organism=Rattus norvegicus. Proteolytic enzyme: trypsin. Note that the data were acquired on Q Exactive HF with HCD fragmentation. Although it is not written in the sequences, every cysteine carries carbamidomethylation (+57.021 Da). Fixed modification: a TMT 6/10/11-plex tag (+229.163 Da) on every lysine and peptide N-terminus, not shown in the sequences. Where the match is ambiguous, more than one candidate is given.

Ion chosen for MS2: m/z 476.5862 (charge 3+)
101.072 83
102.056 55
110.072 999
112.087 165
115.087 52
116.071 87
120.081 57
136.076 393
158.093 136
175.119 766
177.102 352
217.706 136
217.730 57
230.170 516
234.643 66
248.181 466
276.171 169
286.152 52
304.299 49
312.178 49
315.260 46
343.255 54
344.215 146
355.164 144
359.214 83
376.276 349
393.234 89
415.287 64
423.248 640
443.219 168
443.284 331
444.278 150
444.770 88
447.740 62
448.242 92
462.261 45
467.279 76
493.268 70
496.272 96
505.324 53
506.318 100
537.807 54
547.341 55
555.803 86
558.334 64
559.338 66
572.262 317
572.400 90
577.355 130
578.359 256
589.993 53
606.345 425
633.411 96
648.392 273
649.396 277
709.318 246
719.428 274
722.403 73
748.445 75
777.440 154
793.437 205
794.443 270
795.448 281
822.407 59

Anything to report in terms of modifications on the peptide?
Modifications to report: none.

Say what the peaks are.
175.119 y1
312.178 y2
443.219 y3
572.262 y4
709.318 y5
355.164 y5²⁺
822.407 y6
344.215 b1
443.284 b2
606.345 b3
719.428 b4
493.268 b6²⁺
158.093 y1-NH3
415.287 a2
102.056 E immonium
110.072 H immonium
112.087 R-NH3 immonium
136.076 Y immonium
230.170 cleaved tag

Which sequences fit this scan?
NVYLHEMHR 99%

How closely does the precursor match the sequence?
The m/z calculates to 476.5854, so the error is +1.8 ppm.

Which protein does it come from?
Microtubule-associated protein 9 (Map9, D3ZAG3), residues 436 to 444; the same sequence is also encoded elsewhere (other genes: 1).

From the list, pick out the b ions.
b1, b2, b3, b4 and b6.